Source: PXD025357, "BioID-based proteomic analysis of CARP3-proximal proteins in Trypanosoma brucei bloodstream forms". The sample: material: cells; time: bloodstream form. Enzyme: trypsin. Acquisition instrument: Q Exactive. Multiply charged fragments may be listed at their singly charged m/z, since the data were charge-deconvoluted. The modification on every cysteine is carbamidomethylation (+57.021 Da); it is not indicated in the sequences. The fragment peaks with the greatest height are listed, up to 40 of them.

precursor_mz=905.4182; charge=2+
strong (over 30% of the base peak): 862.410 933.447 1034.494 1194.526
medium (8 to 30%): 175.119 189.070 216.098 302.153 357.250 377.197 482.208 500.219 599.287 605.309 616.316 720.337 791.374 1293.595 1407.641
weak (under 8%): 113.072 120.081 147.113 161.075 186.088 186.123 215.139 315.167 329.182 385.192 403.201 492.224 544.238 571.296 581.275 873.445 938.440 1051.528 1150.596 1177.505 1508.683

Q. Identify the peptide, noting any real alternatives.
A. GMLTNVCTAAADIN(deam)MAR
Match confidence: 99%

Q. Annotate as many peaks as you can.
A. a2 161.08, y1 175.12, b2 189.07, internal-LT 215.14, internal-TN 216.10, b3 302.15, internal-TNV 315.17, internal-LTN 329.18, y3 377.20, b4-H2O 385.19, b4 403.20, y4 492.22, b5-NH3 500.22, b6-NH3 599.29, y5 605.31, b6 616.32, y6 720.34, y7 791.37, y8 862.41, y9 933.45, y10 1034.49, y11-NH3 1177.51, y11 1194.53, y12 1293.60, y13 1407.64, y14 1508.68